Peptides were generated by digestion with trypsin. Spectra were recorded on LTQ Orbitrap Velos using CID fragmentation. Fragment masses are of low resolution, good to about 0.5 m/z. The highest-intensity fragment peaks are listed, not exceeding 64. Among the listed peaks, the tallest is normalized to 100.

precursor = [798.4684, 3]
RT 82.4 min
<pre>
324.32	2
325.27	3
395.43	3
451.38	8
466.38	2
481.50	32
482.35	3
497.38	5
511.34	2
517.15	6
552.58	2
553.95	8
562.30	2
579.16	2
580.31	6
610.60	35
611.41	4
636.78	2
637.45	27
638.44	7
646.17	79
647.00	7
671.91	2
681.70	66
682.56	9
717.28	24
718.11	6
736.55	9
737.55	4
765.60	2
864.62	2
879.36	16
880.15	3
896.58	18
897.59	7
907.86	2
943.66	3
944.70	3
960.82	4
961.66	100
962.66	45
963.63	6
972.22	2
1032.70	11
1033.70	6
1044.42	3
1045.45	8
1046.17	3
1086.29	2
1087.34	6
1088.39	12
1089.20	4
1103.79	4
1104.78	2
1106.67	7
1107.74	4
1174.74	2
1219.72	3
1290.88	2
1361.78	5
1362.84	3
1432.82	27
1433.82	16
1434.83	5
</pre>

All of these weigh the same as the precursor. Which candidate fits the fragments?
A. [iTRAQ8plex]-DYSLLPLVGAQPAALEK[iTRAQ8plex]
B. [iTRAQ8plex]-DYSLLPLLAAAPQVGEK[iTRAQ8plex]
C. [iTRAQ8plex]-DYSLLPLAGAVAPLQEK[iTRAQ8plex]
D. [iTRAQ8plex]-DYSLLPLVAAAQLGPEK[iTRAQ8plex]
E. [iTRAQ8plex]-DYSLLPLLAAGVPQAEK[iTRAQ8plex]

Pick B, [iTRAQ8plex]-DYSLLPLLAAAPQVGEK[iTRAQ8plex].

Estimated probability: 99%
Annotation: 451.38 (y1); 481.50 (y6(2+)); 552.58 (y8(2+)); 553.95 (b7(2+)); 580.31 (y2); 610.60 (b8(2+)); 637.45 (y3); 638.44 (y3 M+1); 646.17 (b9(2+)); 681.70 (b10(2+)); 717.28 (b11(2+)); 736.55 (y4); 737.55 (y4 M+1); 864.62 (y5); 879.36 (b14(2+)); 896.58 (b5); 897.59 (b5 M+1); 943.66 (y6-H2O); 961.66 (y6); 962.66 (y6 M+1); 972.22 (b16(2+)); 1032.70 (y7); 1033.70 (y7 M+1); 1103.79 (y8); 1104.78 (y8 M+1); 1106.67 (b7); 1107.74 (b7 M+1); 1174.74 (y9); 1219.72 (b8); 1290.88 (b9); 1361.78 (b10); 1362.84 (b10 M+1); 1432.82 (b11); 1433.82 (b11 M+1)